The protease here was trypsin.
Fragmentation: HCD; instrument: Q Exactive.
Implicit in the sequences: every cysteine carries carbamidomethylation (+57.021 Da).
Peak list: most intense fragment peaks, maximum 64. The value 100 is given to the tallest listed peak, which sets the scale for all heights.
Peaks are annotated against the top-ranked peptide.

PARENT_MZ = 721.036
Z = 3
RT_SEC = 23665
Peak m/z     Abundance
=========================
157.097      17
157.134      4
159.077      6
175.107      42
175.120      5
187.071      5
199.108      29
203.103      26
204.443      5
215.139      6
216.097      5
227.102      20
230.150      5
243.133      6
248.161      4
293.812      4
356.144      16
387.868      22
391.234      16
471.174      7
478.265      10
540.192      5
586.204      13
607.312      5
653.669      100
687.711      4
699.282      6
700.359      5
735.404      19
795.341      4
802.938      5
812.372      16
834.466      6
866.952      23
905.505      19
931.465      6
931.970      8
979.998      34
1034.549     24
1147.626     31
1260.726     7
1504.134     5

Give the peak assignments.
175.11 a2 | 199.11 internal TP | 203.10 b2 | 215.14 internal LE-CO | 227.10 internal PE | 243.13 internal LE | 356.14 internal PEE | 391.23 y3 | 471.17 internal PEED | 478.27 y4 | 607.31 y5 | 653.67 y17^3 | 699.28 internal PEEDDL | 735.40 y6 | 834.47 y7 | 866.95 y15^2 | 905.51 y8 | 931.47 y16^2 | 931.97 y16^2 M+1 | 980.00 y17^2 | 1034.55 y9 | 1147.63 y10 | 1260.73 y11

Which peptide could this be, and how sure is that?
TTPEEDDLILEAVKESPFK
Est. probability: 99%
Close rivals: -